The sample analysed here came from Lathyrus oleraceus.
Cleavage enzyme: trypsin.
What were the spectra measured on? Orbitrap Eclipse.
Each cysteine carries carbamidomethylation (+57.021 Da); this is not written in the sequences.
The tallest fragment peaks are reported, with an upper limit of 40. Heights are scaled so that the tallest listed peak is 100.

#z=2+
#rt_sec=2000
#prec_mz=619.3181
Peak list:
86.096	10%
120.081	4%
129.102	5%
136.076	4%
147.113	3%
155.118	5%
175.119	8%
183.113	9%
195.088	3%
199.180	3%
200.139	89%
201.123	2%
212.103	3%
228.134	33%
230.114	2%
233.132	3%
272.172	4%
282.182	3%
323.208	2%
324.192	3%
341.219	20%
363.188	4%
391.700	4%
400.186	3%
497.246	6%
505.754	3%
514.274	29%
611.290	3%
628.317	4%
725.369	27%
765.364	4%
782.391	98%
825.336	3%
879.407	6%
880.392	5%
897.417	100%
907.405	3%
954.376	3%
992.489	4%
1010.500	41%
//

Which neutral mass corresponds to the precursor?
Applying (m/z − 1.00728) × 2 yields 1236.622 Da.

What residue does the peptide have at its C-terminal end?
R (arginine).

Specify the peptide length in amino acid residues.
The peptide has 11 residues.

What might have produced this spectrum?
NLIDGPNPNQR
Match confidence: 0.99

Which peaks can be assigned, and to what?
175.119 = y1+ | 514.274 = y4+ | 628.317 = y5+ | 725.369 = y6+ | 363.188 = y6++ | 782.391 = y7+ | 391.700 = y7++ | 897.417 = y8+ | 1010.500 = y9+ | 505.754 = y9++ | 228.134 = b2+ | 341.219 = b3+ | 497.246 = y4-NH3+ | 611.290 = y5-NH3+ | 765.364 = y7-NH3+ | 879.407 = y8-H2O+ | 880.392 = y8-NH3+ | 992.489 = y9-H2O+ | 323.208 = b3-H2O+ | 324.192 = b3-NH3+ | 200.139 = a2+ | 212.103 = int PN | 86.096 = imm. L/I

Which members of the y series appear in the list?
y1, y4, y5, y6, y7, y8 and y9.